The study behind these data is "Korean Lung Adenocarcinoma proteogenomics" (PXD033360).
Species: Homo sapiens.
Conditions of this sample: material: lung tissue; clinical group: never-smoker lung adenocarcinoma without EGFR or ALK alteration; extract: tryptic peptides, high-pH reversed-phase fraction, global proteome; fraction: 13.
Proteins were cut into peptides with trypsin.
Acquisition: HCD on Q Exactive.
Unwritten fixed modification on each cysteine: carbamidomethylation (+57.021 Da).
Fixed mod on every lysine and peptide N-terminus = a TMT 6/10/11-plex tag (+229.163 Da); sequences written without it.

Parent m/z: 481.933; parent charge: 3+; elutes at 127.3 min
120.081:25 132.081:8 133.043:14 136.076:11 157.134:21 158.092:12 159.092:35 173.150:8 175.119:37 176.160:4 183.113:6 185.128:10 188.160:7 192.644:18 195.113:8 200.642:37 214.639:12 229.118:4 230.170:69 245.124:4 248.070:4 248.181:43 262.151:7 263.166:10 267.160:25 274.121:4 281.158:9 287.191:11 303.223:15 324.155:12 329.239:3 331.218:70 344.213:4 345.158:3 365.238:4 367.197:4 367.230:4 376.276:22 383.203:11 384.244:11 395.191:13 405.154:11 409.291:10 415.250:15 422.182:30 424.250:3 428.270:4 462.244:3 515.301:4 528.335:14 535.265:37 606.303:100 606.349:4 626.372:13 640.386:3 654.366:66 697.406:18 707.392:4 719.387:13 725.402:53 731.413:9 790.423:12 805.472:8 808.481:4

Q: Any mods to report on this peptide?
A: None to report.

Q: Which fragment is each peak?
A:
- y1 +R, 175.119
- y2 +S, 262.151
- y3 +C, 422.182
- y4 +L, 535.265
- y5 +A, 606.303
- y6 +I, 719.387
- y7 +A, 790.423
- b1 +T, 331.218
- b2 +P, 428.270
- b4 +PE, 654.366
- b5 +A, 725.402
- y1-NH3, 158.092
- y2-NH3, 245.124
- y3-NH3, 405.154
- b5-H2O, 707.392
- a1, 303.223
- a4, 626.372
- a5, 697.406
- int(AI-CO), 157.134
- int(AI), 185.128
- int(PP), 195.113
- int(CS), 248.070
- int(LC), 274.121
- int(PPE), 324.155
- int(ALC), 345.158
- int(PPEA), 395.191
- imm C(cam), 133.043
- whole tag, 230.170

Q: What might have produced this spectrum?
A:
  TPPEAIALCSR - very strong, 99%

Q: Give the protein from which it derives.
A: Glycogen synthase kinase-3 beta (GSK3B, P49841), residues 309 to 319.

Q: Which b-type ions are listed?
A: b1, b2, b4 and b5.

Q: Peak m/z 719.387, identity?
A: Ion y6 is the peak at m/z 719.387: the last 6 residues (IALCSR), charge 1+.